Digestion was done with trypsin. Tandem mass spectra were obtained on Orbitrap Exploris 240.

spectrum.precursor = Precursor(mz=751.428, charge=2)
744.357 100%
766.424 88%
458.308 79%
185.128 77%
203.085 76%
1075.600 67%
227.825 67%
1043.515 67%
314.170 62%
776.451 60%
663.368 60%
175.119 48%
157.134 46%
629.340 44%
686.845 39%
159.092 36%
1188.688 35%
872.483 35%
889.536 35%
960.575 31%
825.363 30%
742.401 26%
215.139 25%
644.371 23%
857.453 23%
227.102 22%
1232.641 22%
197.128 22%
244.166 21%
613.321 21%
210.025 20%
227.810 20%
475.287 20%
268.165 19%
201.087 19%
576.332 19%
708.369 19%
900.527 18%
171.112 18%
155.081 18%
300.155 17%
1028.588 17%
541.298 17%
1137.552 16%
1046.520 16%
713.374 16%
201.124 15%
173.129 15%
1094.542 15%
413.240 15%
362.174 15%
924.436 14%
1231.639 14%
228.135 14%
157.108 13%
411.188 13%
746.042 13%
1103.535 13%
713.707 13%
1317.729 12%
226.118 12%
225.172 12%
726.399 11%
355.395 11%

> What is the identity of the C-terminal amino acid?
Lysine (K).

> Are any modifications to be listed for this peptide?
No modifications to list.

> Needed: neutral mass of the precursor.
Taking the proton mass 1.00728 off the m/z and then multiplying by 2 gives 1500.841 Da.

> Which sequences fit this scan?
IAEIDALISTQLSK (prob. 0.99)

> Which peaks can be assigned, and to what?
157.134: a2, 185.128: b2, 300.155: int IDA, 314.170: b3, 413.240: int IDAL, 475.287: y4, 576.332: y5, 613.321: b6, 663.368: y6, 726.399: b7, 776.451: y7, 889.536: y8, 960.575: y9, 1075.600: y10, 1188.688: y11, 1317.729: y12

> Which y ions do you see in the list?
y4, y5, y6, y7, y8, y9, y10, y11 and y12.

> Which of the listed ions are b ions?
b2, b3, b6 and b7.

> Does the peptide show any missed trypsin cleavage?
None present.

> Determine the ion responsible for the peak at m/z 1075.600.
The peak at m/z 1075.600 comes from y10, that is, the last 10 residues (DALISTQLSK), charge 1+.